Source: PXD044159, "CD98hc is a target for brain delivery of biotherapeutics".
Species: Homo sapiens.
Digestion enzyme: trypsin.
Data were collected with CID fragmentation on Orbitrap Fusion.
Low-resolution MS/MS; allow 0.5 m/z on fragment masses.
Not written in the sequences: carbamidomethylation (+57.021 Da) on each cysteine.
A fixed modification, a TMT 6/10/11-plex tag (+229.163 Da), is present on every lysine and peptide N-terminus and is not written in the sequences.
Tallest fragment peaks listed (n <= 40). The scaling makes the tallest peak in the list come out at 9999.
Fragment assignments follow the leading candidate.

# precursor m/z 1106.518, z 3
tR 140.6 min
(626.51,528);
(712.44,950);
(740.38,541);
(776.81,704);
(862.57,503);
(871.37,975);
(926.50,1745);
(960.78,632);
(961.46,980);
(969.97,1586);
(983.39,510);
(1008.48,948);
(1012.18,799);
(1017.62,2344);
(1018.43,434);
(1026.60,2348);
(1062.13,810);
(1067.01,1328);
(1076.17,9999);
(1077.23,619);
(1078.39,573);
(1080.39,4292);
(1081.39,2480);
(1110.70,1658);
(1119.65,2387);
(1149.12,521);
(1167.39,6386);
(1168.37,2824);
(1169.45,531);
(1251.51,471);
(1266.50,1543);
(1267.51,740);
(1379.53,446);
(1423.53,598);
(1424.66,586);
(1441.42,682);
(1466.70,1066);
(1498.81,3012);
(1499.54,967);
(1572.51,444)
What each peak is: 983.39 [y8], 1080.39 [y9 +P], 1167.39 [y10 +S], 1266.50 [y11 +V], 1379.53 [y12 +L], 1466.70 [y13 +S], 740.38 [b4], 871.37 [b5 +M], 1008.48 [b6 +H], 1251.51 [b9 +TAA], 1423.53 [b11 +GD], 712.44 [b11 2+], 776.81 [b12 2+ +E], 862.57 [b15 2+ +GGG], 926.50 [b16 2+ +Q], 969.97 [b17 2+ +S], 1026.60 [b18 2+ +L], 1076.17 [b19 2+ +V], 1119.65 [b20 2+ +S], 1498.81 [b27 2+], 960.78 [b17-H2O 2+], 1017.62 [b18-H2O 2+], 1067.01 [b19-H2O 2+], 1110.70 [b20-H2O 2+], 1081.39 [y9 M+1], 1168.37 [y10 M+1], 1267.51 [y11 M+1], 1424.66 [b11 M+1]
Best match: YSFLMHTAAGDEGGGQSLVSPGSCLEDFR (prob. 0.99)
Theoretical neutral mass: 3316.5332 Da; Cleavages seen: 14 of 28; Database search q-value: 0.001; Protein: Collagen alpha-2(IV) chain (COL4A2, P08572); Protein positions: 1623-1651; Taxon: Homo sapiens